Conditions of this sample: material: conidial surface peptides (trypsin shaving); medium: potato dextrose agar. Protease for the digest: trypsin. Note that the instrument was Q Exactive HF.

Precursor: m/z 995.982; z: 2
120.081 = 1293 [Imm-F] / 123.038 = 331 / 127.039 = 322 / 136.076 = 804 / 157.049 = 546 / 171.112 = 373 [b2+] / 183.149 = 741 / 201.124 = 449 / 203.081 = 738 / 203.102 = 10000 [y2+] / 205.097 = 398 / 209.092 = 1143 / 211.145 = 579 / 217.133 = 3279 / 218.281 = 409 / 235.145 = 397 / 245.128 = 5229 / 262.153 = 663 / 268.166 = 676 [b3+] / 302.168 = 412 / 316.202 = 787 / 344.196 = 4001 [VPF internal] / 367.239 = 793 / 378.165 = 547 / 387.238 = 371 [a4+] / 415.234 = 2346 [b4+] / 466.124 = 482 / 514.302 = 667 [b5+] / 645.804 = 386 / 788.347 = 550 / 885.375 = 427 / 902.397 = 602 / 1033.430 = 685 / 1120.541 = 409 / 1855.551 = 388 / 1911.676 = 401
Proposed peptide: AVPFVPISGFNGDNMLEPS (80%); else another sequence or form (20%)